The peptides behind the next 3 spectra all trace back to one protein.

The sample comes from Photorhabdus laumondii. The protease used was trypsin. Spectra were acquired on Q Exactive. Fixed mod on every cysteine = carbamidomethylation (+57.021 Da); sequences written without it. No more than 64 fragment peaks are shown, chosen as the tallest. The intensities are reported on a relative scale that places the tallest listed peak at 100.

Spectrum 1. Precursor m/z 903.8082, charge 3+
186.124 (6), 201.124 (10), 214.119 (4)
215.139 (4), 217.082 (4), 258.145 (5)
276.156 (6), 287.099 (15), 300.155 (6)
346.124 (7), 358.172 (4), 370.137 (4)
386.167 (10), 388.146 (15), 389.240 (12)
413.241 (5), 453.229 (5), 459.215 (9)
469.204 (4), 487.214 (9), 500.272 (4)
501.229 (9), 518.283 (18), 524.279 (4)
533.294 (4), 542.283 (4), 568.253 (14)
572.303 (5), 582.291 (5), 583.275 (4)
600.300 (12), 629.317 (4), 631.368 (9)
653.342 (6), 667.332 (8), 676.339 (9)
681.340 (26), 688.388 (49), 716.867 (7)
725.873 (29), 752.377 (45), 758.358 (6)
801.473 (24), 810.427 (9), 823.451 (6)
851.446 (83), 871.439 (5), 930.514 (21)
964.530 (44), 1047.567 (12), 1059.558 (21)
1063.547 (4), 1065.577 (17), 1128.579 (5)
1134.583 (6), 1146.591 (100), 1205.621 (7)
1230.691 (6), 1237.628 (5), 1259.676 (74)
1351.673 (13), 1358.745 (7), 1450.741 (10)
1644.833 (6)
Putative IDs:
* AMLHDIAVLTN(+0.98)GNVISEEIGLELEK (confidence 0.95)
Peak identities: y2 (276.156) | y3 (389.240) | y4 (518.283) | y5 (631.368) | y6 (688.388) | y7 (801.473) | y8 (930.514) | y9 (1059.558) | y10 (1146.591) | y11 (1259.676) | y12 (1358.745) | y15 (1644.833) | b4 (453.229) | b5 (568.253) | b6 (681.340) | b7 (752.377) | b8 (851.446) | b9 (964.530) | b10 (1065.577) | b10++ (533.294) | b12 (1237.628) | b13 (1351.673) | b13++ (676.339) | b14 (1450.741) | b14++ (725.873) | y2-H2O (258.145) | y4-H2O (500.272) | y10-H2O (1128.579) | b10-H2O (1047.567) | b11-NH3++ (582.291) | b13-H2O++ (667.332) | b14-H2O++ (716.867) | a6 (653.342) | a8 (823.451) | NV-CO internal (186.124) | IS internal (201.124) | NV internal (214.119) | LT internal (215.139) | TN(+0.98) internal (217.082) | N(+0.98)GN internal (287.099) | DIA internal (300.155) | SEE internal (346.124) | N(+0.98)GNV internal (386.167) | TN(+0.98)GN internal (388.146) | EIGL internal (413.241) | ISEE internal (459.215)

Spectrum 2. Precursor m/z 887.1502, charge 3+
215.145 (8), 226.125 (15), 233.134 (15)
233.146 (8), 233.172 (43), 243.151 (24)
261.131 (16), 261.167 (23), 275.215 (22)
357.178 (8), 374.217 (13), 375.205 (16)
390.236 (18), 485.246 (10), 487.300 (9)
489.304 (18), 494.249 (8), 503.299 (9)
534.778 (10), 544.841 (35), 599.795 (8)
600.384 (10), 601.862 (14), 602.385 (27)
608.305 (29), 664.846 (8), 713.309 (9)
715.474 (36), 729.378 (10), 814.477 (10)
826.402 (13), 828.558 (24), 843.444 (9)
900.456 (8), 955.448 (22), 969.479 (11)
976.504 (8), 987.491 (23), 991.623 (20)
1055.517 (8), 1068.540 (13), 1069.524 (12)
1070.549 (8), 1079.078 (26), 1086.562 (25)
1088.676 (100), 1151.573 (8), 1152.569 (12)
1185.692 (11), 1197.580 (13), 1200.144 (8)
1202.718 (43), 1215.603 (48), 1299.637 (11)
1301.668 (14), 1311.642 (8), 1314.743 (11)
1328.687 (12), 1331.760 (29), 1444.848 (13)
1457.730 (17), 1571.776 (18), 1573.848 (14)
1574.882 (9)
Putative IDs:
* FINKPENGSVELENPYILLVDKK (confidence 0.99)
Peak identities: y3 (390.236) | y4 (489.304) | y5 (602.385) | y6 (715.474) | y7 (828.558) | y8 (991.623) | y9 (1088.676) | y9++ (544.841) | y10 (1202.718) | y10++ (601.862) | y11 (1331.760) | y12 (1444.848) | y19++ (1079.078) | y21++ (1200.144) | b3 (375.205) | b4 (503.299) | b7 (843.444) | b8 (900.456) | b9 (987.491) | b9++ (494.249) | b10 (1086.562) | b11 (1215.603) | b11++ (608.305) | b12 (1328.687) | b12++ (664.846) | b13 (1457.730) | b14 (1571.776) | y10-NH3 (1185.692) | y11-NH3 (1314.743) | b2-H2O (243.151) | b9-H2O (969.479) | b9-H2O++ (485.246) | b10-H2O (1068.540) | b10-NH3 (1069.524) | b10-H2O++ (534.778) | b11-NH3++ (599.795) | LEN internal (357.178) | PYIL internal (487.300) | PYILL internal (600.384)

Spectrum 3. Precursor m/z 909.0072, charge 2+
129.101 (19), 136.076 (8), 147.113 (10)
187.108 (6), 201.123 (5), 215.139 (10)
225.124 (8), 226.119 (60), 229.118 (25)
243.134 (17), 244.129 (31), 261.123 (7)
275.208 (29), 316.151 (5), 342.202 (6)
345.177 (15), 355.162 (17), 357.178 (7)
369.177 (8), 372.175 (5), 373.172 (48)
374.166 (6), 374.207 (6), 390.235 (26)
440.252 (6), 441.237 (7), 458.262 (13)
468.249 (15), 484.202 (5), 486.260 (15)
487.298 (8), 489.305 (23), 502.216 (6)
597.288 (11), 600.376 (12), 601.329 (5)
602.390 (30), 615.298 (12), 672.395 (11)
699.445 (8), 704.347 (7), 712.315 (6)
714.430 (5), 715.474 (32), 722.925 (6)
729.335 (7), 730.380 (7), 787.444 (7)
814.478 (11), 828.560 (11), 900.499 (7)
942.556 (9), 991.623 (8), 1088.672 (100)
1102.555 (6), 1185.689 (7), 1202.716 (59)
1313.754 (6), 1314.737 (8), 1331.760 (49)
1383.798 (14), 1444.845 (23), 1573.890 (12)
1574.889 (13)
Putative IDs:
* GSVELENPYILLVDKK (confidence 0.99)
Peak identities: y1 (147.113) | y2 (275.208) | y3 (390.235) | y4 (489.305) | y5 (602.390) | y6 (715.474) | y7 (828.560) | y8 (991.623) | y9 (1088.672) | y10 (1202.716) | y11 (1331.760) | y12 (1444.845) | y12++ (722.925) | y13 (1573.890) | y13++ (787.444) | b3 (244.129) | b4 (373.172) | b5 (486.260) | b6 (615.298) | b7 (729.335) | b10 (1102.555) | y1-H2O (129.101) | y10-NH3 (1185.689) | y11-H2O (1313.754) | y11-NH3 (1314.737) | b3-H2O (226.119) | b4-H2O (355.162) | b5-H2O (468.249) | b6-H2O (597.288) | b7-NH3 (712.315) | a4 (345.177) | a5 (458.262) | parent-NH3++ (900.499) | SV internal (187.108) | VE-CO internal (201.123) | EL-CO internal (215.139) | EL-H2O internal (225.124) | VE internal (229.118) | EL internal (243.134) | PY internal (261.123) | SVE internal (316.151) | VEL internal (342.202) | LEN internal (357.178) | ELE internal (372.175) | PYI internal (374.207) | PYIL internal (487.298) | PYILL internal (600.376) | PYILLV internal (699.445) | imm Y (136.076) | y13 isotope (1574.889)

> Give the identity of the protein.
Chaperonin GroEL (groEL, Q7MAZ7).

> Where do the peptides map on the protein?
FINKPENGSVELENPYILLVDKK (204-226), GSVELENPYILLVDKK (211-226), AMLHDIAVLTNGNVISEEIGLELEK (287-311).

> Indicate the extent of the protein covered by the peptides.
They cover 48 of 548 residues (9%).